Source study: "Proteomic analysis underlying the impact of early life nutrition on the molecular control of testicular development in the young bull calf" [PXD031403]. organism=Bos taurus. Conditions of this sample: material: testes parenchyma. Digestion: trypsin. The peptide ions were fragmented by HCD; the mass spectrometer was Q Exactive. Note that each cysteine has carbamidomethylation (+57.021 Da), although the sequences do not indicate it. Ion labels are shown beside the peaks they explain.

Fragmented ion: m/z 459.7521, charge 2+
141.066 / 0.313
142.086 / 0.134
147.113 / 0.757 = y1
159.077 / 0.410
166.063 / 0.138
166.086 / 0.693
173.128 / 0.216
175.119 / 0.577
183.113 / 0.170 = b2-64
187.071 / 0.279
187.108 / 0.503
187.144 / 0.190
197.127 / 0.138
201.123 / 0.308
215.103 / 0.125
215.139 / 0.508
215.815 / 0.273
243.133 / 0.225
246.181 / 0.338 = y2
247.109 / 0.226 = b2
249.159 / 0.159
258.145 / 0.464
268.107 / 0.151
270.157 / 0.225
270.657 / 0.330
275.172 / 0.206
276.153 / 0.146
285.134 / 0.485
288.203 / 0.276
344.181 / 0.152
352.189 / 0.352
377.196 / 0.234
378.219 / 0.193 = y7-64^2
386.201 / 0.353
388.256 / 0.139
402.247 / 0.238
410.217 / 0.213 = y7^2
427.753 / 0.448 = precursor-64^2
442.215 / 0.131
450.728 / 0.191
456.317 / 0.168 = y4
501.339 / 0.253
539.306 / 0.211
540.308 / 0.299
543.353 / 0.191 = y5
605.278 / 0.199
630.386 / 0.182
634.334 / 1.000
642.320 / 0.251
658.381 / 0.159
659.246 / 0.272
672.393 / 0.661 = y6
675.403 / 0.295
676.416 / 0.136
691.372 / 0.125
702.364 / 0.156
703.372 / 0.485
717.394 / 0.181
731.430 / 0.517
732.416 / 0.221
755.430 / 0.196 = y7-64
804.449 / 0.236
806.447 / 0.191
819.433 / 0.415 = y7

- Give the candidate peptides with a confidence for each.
  - VM[Oxidation]ESPIVK, 0.99

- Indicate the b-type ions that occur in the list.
  b2.

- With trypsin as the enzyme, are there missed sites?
  Zero.